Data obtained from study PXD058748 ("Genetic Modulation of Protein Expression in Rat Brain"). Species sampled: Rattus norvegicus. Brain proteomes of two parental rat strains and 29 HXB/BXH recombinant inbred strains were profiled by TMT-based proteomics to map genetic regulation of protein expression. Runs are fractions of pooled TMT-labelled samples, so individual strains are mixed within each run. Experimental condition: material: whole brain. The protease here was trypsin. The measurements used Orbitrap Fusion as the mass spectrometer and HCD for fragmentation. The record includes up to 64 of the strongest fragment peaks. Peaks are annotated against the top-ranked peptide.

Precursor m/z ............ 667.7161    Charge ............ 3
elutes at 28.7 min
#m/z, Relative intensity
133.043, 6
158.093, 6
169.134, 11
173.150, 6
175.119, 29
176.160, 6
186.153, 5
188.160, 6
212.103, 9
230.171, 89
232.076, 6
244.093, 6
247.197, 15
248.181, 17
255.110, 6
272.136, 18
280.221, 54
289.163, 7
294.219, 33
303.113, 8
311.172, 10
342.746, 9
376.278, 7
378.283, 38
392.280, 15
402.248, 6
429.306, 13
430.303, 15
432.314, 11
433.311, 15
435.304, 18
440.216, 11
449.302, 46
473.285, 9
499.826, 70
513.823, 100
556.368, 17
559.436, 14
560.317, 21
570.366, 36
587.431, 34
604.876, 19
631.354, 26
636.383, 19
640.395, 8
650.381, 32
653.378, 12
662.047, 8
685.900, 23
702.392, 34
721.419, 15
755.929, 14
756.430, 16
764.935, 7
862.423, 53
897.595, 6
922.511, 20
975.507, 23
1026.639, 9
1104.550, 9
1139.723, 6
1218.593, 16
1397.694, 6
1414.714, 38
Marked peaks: y1 +R at 175.119, y2 +N at 289.163, y3 +L at 402.248, y4 +A at 473.285, y5 +S at 560.317, y6 +A at 631.354, y7 +A at 702.392, y8 +C(cam) at 862.423, y9 +L at 975.507, y10 +E at 1104.550, y11 +N at 1218.593, y13 +PV at 1414.714, b1 +(tmt)-K(tmt) at 587.431, b1++ at 294.219, b2++ +P at 342.746, b3++ +V at 392.280, b4 +N at 897.595, b4++ at 449.302, b5 +E at 1026.639, b5++ at 513.823, b6 +L at 1139.723, b6++ at 570.366, b7++ +C(cam) at 650.381, b8++ +A at 685.900, b9++ +A at 721.419, b10++ +S at 764.935, y1-NH3 at 158.093, y2-NH3 at 272.136, y13-NH3 at 1397.694, b10-H2O++ at 755.929, a1 at 559.436, parent-NH3+++ at 662.047, internal C(cam)A at 232.076, internal NE at 244.093, internal C(cam)AA at 303.113, internal PVN at 311.172, internal PVNE at 440.216, immonium C(cam) at 133.043, intact tag at 230.171, b10-H2O++ 13C at 756.430
Leading candidate: (tmt)-K(tmt)PVNELC(cam)AASALNR 99%
PTMs: a TMT 6/10/11-plex tag on the N-terminus, a TMT 6/10/11-plex tag on K1 and carbamidomethylation on C7 | Formula: C80[13C]8H151N23[15N]2O25S | Theoretical neutral mass: 2000.1243 Da | Precursor mass error: +1.1 ppm | Intensity explained: 67% | Bond coverage: 13 of 13 | Organism: Rattus norvegicus